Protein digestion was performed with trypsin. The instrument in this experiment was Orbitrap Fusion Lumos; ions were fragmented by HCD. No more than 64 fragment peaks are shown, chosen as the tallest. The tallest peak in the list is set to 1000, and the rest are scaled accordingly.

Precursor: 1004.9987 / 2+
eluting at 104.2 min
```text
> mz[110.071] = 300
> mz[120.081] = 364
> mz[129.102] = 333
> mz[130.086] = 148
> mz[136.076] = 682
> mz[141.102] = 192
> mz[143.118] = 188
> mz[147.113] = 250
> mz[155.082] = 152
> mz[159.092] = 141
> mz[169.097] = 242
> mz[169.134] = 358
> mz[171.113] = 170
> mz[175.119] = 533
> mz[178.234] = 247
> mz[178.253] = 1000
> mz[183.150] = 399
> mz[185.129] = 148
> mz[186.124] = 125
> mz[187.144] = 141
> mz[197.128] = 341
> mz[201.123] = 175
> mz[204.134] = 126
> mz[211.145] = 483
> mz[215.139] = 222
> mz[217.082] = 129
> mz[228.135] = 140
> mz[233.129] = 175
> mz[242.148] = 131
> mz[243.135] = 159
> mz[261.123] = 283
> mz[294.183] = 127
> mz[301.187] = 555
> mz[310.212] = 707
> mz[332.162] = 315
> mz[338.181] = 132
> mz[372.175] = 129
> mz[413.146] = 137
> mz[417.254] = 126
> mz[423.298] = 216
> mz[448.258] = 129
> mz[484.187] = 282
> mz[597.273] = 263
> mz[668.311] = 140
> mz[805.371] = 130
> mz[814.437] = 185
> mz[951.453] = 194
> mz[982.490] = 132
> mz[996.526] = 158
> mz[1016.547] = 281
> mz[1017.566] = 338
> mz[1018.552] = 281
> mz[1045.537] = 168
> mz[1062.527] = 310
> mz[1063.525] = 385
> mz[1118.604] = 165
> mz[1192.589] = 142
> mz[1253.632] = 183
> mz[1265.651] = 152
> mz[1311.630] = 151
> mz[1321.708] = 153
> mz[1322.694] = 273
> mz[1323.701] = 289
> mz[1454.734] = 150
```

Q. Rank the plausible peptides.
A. LPVLFEDINYDQNFPGK (90%)

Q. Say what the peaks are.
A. immonium F 120.081, y1-H2O+ 129.102, y1-NH3+ 130.086, immonium Y 136.076, y1+ 147.113, a2+ 183.150, y2-H2O+ 186.124, y2+ 204.134, b2+ 211.145, y3+ 301.187, b3+ 310.212, b4+ 423.298, y4+ 448.258, b7+ 814.437